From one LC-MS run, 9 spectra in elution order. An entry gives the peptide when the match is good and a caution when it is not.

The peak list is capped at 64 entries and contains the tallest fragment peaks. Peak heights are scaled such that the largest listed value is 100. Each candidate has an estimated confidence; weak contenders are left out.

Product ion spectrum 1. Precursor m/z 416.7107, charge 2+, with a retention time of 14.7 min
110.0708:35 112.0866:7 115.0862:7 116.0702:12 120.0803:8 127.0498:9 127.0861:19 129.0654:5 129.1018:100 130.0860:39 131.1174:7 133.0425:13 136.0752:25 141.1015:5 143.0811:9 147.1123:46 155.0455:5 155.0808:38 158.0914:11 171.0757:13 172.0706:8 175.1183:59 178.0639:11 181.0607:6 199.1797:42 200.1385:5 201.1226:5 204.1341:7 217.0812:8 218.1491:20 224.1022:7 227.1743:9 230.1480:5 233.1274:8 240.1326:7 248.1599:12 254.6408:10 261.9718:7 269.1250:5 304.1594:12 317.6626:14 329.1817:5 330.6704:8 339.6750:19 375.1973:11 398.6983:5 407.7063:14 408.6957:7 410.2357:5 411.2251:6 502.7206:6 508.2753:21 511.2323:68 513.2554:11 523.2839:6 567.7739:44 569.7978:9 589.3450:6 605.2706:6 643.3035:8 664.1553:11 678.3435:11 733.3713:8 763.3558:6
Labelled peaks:
ion	m/z
y1 +K	147.1123
y2 +T	248.1599
y3 +Y	411.2251
y4 +P	508.2753
y4 2+	254.6408
y6 +ST(-h2o)	678.3435
y6 2+	339.6750
b2 +GP	155.0808
y1-H2O	129.1018
y1-NH3	130.0860
y2-H2O	230.1480
y6-H2O 2+	330.6704
b3-H2O	224.1022
a2	127.0861
precursor-H2O 2+	407.7063
immonium Y	136.0752
Interpretation: GPST(-h2o)PYTK
Confidence in the match: tentative, 55%
Competing matches: GPS(-h2o)TPYTK (speculative, 35%)

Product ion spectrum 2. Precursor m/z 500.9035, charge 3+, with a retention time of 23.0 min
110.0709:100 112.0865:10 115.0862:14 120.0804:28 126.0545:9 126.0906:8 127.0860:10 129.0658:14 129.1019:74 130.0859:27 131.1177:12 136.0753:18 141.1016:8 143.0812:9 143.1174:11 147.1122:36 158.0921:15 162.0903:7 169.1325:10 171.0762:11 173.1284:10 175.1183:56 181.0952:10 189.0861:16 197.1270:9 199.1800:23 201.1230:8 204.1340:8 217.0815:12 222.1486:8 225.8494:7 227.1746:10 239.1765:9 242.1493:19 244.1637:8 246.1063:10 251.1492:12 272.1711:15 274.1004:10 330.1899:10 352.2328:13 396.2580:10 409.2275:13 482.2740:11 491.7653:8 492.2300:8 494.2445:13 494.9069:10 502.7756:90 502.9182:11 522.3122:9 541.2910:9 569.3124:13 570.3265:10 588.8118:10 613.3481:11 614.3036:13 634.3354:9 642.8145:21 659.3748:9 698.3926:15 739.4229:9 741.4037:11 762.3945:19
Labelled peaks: -
Interpretation: unknown

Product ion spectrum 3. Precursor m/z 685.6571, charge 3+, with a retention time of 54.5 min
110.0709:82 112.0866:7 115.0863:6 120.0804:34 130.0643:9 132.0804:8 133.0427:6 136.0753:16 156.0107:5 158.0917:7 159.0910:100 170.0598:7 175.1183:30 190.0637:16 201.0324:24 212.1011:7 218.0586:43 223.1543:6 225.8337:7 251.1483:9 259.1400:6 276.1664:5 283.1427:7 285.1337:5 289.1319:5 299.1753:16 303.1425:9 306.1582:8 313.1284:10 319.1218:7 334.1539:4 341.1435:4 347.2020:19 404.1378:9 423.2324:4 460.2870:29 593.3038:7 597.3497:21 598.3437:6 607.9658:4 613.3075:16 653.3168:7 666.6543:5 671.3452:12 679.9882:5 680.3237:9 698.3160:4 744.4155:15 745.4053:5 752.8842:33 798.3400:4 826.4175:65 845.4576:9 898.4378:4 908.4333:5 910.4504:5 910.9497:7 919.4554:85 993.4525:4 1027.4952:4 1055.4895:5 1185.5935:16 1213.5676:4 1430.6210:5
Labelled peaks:
ion	m/z
y1 +R	175.1183
y2 +T	276.1664
y3 +A	347.2020
y4 +L	460.2870
y5 +H	597.3497
y5 2+	299.1753
y6 +F	744.4155
y7 +T	845.4576
y7 2+	423.2324
y10 +PNE	1185.5935
y10 2+	593.3038
y11 2+ +R	671.3452
y12 2+ +Y	752.8842
y13 2+ +F	826.4175
y14 2+ +W	919.4554
y14 3+	613.3075
y15 3+ +C(cam)	666.6543
b2 +GC(cam)	218.0586
b3 +W	404.1378
b12 2+	798.3400
y1-NH3	158.0917
y2-NH3	259.1400
y14-H2O 2+	910.4504
y14-NH3 2+	910.9497
a2	190.0637
precursor-NH3 3+	679.9882
int(PN)	212.1011
int(HL-CO)	223.1543
int(HL)	251.1483
int(FH)	285.1337
int(WF-CO)	306.1582
int(WF)	334.1539
int(PNE)	341.1435
int(WFYR)	653.3168
immonium H	110.0709
immonium R-NH3	112.0866
immonium F	120.0804
immonium C(cam)	133.0427
immonium Y	136.0753
immonium W	159.0910
precursor-NH3 3+ M+1	680.3237
Interpretation: GC(cam)WFYRPNETFHLATR
Confidence in the match: firm, 99%

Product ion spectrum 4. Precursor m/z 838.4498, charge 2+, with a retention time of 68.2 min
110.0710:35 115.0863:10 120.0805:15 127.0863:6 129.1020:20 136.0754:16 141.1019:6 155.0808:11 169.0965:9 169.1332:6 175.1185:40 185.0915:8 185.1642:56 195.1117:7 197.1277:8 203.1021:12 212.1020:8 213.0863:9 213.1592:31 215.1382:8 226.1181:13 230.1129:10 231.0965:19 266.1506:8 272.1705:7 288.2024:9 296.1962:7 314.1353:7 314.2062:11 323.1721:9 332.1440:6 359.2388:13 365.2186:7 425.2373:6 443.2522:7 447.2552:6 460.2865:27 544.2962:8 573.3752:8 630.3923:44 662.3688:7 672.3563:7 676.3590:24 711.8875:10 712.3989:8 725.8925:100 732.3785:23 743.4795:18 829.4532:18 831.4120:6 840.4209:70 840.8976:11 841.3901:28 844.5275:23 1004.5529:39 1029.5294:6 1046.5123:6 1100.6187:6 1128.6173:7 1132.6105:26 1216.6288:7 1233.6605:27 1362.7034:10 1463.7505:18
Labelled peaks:
ion	m/z
y1 +R	175.1185
y2 +L	288.2024
y3 +A	359.2388
y4 +T	460.2865
y5 +L	573.3752
y6 +G	630.3923
y7 +L	743.4795
y8 +T	844.5275
y9 +C(cam)	1004.5529
y10 +Q	1132.6105
y11 +T	1233.6605
y12 +E	1362.7034
y13 +T	1463.7505
y13 2+	732.3785
b2 +VI	213.1592
b3 +T	314.2062
b4 +E	443.2522
b5 +T	544.2962
b6 +Q	672.3563
b9 +C(cam)TL	1046.5123
b11 +GL	1216.6288
b3-H2O	296.1962
b4-H2O	425.2373
a2	185.1642
precursor-H2O 2+	829.4532
int(IT-H2O)	197.1277
int(TE-CO)	203.1021
int(TQ-H2O)	212.1020
int(TE-H2O)	213.0863
int(IT)	215.1382
int(TQ)	230.1129
int(TE)	231.0965
int(TET-H2O)	314.1353
int(TET)	332.1440
Interpretation: VITETQC(cam)TLGLTALR
Confidence in the match: firm, 99%

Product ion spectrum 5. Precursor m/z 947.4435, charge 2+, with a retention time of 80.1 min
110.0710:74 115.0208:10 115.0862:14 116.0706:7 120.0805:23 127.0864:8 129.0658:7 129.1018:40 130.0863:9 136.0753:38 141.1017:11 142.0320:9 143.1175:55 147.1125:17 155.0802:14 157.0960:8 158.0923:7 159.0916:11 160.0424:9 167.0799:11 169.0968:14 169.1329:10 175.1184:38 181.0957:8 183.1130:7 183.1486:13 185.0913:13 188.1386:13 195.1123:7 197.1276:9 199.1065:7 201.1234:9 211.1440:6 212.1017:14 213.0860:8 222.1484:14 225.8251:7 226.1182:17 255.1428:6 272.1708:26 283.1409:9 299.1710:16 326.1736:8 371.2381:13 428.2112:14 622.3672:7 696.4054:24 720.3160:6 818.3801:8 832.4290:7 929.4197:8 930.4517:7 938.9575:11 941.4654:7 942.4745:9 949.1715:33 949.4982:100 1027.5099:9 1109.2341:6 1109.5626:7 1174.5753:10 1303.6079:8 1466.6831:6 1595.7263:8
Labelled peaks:
ion	m/z
y1 +R	175.1184
y2 +P	272.1708
y3 +V	371.2381
y6 +PID	696.4054
y9 +TDD	1027.5099
y10 +F	1174.5753
y11 +E	1303.6079
y12 +Y	1466.6831
y13 +E	1595.7263
b2 +(cam)-IQ	299.1710
b3 +E	428.2112
b5 +YE	720.3160
y1-NH3	158.0923
y2-NH3	255.1428
a1	143.1175
immonium F	120.0805
immonium Y	136.0753
Interpretation: (cam)-IQEYEFTDDPIDVPR
Confidence in the match: fair, 75%
Competing matches: anything else (speculative, 25%)

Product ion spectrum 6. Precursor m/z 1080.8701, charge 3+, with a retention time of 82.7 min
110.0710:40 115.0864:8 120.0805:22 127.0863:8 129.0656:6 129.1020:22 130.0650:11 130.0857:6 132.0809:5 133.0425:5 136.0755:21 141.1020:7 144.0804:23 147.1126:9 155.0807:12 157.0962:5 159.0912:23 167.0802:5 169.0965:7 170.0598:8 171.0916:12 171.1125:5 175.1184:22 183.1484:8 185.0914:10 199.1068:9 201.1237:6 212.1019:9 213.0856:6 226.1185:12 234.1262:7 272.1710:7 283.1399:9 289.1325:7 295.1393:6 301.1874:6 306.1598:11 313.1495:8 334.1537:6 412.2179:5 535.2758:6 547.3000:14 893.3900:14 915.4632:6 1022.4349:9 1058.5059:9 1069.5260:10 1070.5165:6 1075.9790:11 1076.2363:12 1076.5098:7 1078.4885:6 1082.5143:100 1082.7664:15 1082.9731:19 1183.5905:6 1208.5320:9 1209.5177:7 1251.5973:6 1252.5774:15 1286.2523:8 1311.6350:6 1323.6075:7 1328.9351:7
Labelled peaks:
ion	m/z
y1 +K	147.1126
y3 +GP	301.1874
y10	915.4632
y12 +PG	1069.5260
y12 2+	535.2758
y14 +GG	1183.5905
y16 +GA	1311.6350
b8	1058.5059
y1-H2O	129.1020
y1-NH3	130.0857
y4-NH3	412.2179
b10-NH3	1251.5973
immonium F	120.0805
immonium C(cam)	133.0425
immonium Y	136.0755
Interpretation: KE(cam)LEQVC(cam)NPIISGLYQGAGGPGPGGFGAQGPK
Confidence in the match: speculative, 10%
Competing matches: KELE(cam)QVC(cam)NPIISGLYQGAGGPGPGGFGAQGPK (speculative, 10%); (cam)-KELEQVC(cam)NPIISGLYQGAGGPGPGGFGAQGPK (speculative, 10%); K(cam)ELEQVC(cam)NPIISGLYQGAGGPGPGGFGAQGPK (speculative, 5%); anything else (fair, 65%)

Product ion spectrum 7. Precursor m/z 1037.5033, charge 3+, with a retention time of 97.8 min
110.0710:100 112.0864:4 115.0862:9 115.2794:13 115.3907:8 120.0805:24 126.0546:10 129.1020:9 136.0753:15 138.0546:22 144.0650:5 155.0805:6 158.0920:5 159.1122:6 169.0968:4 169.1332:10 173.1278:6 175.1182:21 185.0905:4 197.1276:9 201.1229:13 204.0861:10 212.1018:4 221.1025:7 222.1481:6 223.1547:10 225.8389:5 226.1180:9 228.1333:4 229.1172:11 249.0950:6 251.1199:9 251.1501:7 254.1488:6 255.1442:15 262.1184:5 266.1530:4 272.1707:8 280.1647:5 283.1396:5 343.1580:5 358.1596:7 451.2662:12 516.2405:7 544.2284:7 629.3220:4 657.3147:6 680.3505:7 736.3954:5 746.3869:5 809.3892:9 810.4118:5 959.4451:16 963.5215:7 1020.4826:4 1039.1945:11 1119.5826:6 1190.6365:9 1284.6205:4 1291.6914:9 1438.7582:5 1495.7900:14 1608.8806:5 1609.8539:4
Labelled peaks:
ion	m/z
y1 +R	175.1182
y3 +LY	451.2662
y6 +GLD	736.3954
y8 +VQ	963.5215
y11 +GGI	1190.6365
y12 +T	1291.6914
y13 +F	1438.7582
y14 +G	1495.7900
y15 +L	1608.8806
b4	544.2284
b5 +I	657.3147
y1-NH3	158.0920
a2	251.1199
a5	629.3220
int(LD-CO)	201.1229
int(HI-CO)	223.1547
int(VQ)	228.1333
int(LD)	229.1172
int(HI)	251.1501
immonium H	110.0710
immonium R-NH3	112.0864
immonium F	120.0805
immonium Y	136.0753
Interpretation: MFQHIEESFSEHLGFTGGIVQGLDLYR
Confidence in the match: good, 90%

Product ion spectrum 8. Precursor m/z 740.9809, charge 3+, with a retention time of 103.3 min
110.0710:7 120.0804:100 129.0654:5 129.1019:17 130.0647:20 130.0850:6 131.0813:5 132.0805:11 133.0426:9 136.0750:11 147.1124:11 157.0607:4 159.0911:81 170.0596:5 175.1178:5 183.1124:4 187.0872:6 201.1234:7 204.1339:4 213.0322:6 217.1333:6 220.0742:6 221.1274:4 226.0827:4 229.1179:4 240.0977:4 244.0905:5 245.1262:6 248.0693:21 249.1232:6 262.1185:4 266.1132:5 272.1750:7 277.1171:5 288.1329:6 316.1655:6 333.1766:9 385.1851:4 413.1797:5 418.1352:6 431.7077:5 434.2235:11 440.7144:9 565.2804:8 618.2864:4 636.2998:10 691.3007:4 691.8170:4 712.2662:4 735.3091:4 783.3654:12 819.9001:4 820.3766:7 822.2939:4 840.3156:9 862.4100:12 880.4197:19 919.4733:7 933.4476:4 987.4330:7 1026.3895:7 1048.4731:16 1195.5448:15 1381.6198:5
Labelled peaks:
ion	m/z
y1 +K	147.1124
y3 +GE	333.1766
y4 +T	434.2235
y6 +AM	636.2998
y7 +F	783.3654
y8 +P	880.4197
y8 2+	440.7144
y10 +N(-nh3)A	1048.4731
y11 +F	1195.5448
y12 +W	1381.6198
y17 2+	987.4330
b2 +SC(cam)	248.0693
b7	840.3156
b8 +W	1026.3895
y1-H2O	129.1019
y1-NH3	130.0850
y6-H2O	618.2864
y8-H2O	862.4100
y8-H2O 2+	431.7077
y9-H2O	933.4476
b4-H2O	418.1352
a2	220.0742
precursor-NH3 3+	735.3091
int(PF-CO)	217.1333
int(TF-CO)	221.1274
int(PF)	245.1262
int(TF)	249.1232
int(N(-nh3)AP)	266.1132
int(FE)	277.1171
int(APF)	316.1655
int(FN(-nh3)AP)	413.1797
immonium F	120.0804
immonium C(cam)	133.0426
immonium W	159.0911
Interpretation: SC(cam)STFEQWFN(-nh3)APFAMTGEK
Confidence in the match: fair, 75%
Competing matches: anything else (speculative, 25%)

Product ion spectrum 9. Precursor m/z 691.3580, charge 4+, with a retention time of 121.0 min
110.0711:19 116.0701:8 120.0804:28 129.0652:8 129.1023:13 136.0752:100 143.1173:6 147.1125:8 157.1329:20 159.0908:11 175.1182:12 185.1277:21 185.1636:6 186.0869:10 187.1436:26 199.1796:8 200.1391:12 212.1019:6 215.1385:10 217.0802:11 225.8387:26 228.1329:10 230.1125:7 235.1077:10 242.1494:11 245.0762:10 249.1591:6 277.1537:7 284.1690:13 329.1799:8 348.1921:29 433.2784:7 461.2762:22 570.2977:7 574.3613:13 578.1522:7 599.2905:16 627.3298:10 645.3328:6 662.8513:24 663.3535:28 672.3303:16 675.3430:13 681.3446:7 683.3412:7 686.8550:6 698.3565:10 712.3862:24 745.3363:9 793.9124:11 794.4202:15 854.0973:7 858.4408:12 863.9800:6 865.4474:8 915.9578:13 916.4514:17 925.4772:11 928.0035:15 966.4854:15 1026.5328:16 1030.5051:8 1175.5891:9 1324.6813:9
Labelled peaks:
ion	m/z
y1 +K	147.1125
y2 +H	284.1690
y4 +WE	599.2905
y5 +V	698.3565
y7 +NL	925.4772
y8 +T	1026.5328
y10 2+ +NL	627.3298
y11 +A	1324.6813
y11 2+	662.8513
y12 2+ +V	712.3862
y13 2+ +Y	793.9124
y14 2+ +E	858.4408
y15 2+ +D	915.9578
y16 2+ +T	966.4854
y17 2+ +Q	1030.5051
b2 +LA	185.1277
b3 +Y	348.1921
b4 +L	461.2762
b5 +L	574.3613
b10	1175.5891
y1-H2O	129.1023
y5-NH3	681.3446
y6-NH3	794.4202
a2	157.1329
a4	433.2784
precursor-NH3 4+	686.8550
int(AN)	186.0869
int(LT-CO)	187.1436
int(NL-CO)	200.1391
int(QT-H2O)	212.1019
int(LT)	215.1385
int(TD)	217.0802
int(NL)	228.1329
int(QT)	230.1125
int(AY)	235.1077
int(LQ)	242.1494
int(DE)	245.0762
int(YL-CO)	249.1591
int(YL)	277.1537
int(NLT)	329.1799
immonium H	110.0711
immonium Y	136.0752
immonium W	159.0908
y11 2+ M+1	663.3535
y15 2+ M+1	916.4514
Interpretation: LAYLLQQTDEYVANLTNLVWEHK via the M+1 peak
Confidence in the match: firm, 99%

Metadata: The sample derives from Homo sapiens. PBAF (expressed in Expi293F cells) mixed 1:1 with acetylated nucleosome plus ADP-BeF3, cross-linked with DSS, acetone precipitated, reduced, alkylated, trypsin digested, C18 desalted; EASY-nLC, Q Exactive DDA, pLink2 analysis. Digestion enzyme: trypsin. Peptides were fragmented with HCD and the spectra were recorded on Q Exactive.